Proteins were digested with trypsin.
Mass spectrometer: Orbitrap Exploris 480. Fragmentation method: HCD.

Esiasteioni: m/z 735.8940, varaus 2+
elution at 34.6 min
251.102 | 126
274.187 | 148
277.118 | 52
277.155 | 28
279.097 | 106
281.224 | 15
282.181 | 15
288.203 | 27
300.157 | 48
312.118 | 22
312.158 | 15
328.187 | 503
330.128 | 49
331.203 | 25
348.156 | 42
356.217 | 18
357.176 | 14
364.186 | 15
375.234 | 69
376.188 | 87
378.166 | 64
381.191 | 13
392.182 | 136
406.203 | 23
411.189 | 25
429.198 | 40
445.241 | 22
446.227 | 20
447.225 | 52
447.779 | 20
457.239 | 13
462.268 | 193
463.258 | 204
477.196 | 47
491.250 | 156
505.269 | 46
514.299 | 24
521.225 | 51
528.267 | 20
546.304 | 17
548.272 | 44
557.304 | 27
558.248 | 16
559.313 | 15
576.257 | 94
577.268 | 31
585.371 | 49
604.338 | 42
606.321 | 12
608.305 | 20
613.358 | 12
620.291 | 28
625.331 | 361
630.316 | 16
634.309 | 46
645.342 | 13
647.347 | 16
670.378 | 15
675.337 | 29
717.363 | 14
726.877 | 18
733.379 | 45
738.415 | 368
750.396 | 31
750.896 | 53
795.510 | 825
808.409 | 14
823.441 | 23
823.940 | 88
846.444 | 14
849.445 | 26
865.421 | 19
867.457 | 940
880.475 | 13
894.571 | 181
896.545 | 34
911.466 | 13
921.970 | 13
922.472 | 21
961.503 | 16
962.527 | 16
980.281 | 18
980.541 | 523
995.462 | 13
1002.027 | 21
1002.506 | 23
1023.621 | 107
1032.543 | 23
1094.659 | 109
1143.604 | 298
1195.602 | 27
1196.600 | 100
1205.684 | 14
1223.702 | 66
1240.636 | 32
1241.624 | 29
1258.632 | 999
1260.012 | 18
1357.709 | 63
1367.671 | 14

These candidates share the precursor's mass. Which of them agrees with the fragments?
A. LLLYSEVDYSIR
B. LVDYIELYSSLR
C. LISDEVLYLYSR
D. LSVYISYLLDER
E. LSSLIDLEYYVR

B
Matched b and y fragment ions: 3 for A, 14 for B, 1 for C, 3 for D and 2 for E.

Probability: 0.99
Peak identities: 1258.632 y10+; 867.457 y7+; 980.541 y8+; 328.187 b3+; 738.415 y6+; 625.331 y5+; 1143.604 y9+; 463.258 a4+; 462.268 y4+; 491.250 b4+; 392.182 DYI internal; 251.102 YS internal; 279.097 DY internal; 375.234 y3+; 378.166 VDY internal; 1357.709 y11+; 521.225 DYIE internal; 733.379 b6+; 604.338 b5+; 277.155 YI internal; 288.203 y2+; 849.445 y7-H2O+; 445.241 y4-NH3+; 608.305 y5-NH3+; 356.217 IEL internal; 962.527 y8-H2O+; 364.186 LYS internal